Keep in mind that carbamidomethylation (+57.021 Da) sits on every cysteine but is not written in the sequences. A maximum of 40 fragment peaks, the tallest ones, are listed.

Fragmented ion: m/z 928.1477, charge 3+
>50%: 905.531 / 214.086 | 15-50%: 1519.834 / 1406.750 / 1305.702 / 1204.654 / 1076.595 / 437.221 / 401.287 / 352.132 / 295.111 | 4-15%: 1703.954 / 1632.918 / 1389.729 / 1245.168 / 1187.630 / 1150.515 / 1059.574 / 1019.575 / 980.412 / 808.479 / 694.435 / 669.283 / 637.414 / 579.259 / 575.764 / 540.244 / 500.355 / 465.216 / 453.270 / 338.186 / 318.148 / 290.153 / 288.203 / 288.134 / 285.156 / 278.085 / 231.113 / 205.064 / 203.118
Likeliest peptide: FM[+15.9949]GINSEGQVALLTTQGNPNGHVILR
Certainty: almost certain
Modified residues: oxidation on M2; Elemental formula: C120H196N36O38S; Theoretical neutral mass: 2781.4232 Da; Precursor mass error: -0.7 ppm; Matched intensity: 77%; Cleavages seen: 20 of 25; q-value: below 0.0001; Protein: Phospho-2-dehydro-3-deoxyheptonate aldolase (aroF, B6EGC3); Residues: 210-235; Organism: Aliivibrio salmonicida; Order taken from the database: F1-M2, S6-Q9, L25-R26
What each peak is: 905.53 (y8), 1076.60 (y10), 1406.75 (y13), 295.11 (b2), 352.13 (b3), 1305.70 (y12), 437.22 (a4), 1519.83 (y14), 1204.65 (y11), 401.29 (y3), 231.11 (b2-CH4SO), 288.20 (y2), 1703.95 (y16), 1019.58 (y9), 1632.92 (y15), 500.36 (y4), 694.44 (y6), 453.27 (y8++), 465.22 (b4), 288.13 (b3-CH4SO), 980.41 (b9), 318.15 (int. M[+15.9949]GI), 1187.63 (y11-NH3), 285.16 (int. GIN), 637.41 (y5), 1389.73 (y13-NH3), 1059.57 (y10-NH3), 1150.52 (b11), 579.26 (b5), 808.48 (y7), 205.06 (int. M[+15.9949]G)

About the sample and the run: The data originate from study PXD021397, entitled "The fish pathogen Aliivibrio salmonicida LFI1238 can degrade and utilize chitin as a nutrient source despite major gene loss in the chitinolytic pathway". The sample derives from Aliivibrio salmonicida LFI1238. The proteins had been digested by trypsin. Precursors were fragmented using HCD; instrument: Q Exactive.